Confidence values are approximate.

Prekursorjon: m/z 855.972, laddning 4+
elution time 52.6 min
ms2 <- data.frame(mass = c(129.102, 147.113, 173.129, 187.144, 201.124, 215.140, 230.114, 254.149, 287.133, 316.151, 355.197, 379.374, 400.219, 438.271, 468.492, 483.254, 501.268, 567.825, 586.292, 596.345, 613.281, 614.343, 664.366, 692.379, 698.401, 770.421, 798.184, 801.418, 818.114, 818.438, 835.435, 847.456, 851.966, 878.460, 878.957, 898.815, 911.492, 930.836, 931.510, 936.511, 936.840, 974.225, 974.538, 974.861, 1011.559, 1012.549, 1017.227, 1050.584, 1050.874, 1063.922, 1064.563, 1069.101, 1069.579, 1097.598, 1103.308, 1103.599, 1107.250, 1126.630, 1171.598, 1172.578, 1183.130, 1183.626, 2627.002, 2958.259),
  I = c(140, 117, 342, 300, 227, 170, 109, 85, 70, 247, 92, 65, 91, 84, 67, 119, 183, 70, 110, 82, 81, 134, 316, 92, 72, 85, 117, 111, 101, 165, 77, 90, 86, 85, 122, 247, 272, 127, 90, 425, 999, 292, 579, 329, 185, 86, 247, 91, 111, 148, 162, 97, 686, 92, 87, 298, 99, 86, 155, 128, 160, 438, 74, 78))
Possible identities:
1. LTGTQIIELADRLQISVADLVNQQHPEYKK, probability 0.90
Modified residues: none
Molecular formula: C151H250N42O48
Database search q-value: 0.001
Protein's organism: Cellulophaga lytica
Precursor neutral mass: 3419.859 Da
Order not shown by the fragments: L1-T2, T4-Q5, E8-L9, A10-I15, S16-D19, L20-V21, N22-Q24, P26-E27, Y28-K29
Interpreted peaks:
129.102 y1-18
147.113 y1
187.144 a2
215.140 b2
254.149 b3-18
355.197 b4-18
400.219 int GTQI
438.271 y3
483.254 b5-18
501.268 b5
586.292 y9(2+)
596.345 b6-18
614.343 b6
664.366 y5
692.379 y11(2+)
801.418 y6
818.114 y21(3+)
878.460 y15(2+)
878.957 y15(2+) iso1
898.815 y23(3+)
936.511 y24(3+)
936.840 y24(3+) iso1
1050.584 y27(3+)
1069.579 y28(3+)
1171.598 y9

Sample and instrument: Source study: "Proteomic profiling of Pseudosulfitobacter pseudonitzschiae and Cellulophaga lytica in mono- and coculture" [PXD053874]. The study covers Cellulophaga lytica and Pseudosulfitobacter pseudonitzschiae. Experimental condition: material: cells from agar colonies; medium: RMAR agar (1.2% agar). Protein digestion was performed with trypsin. Tandem mass spectra were obtained on Orbitrap Exploris 480 by means of HCD fragmentation.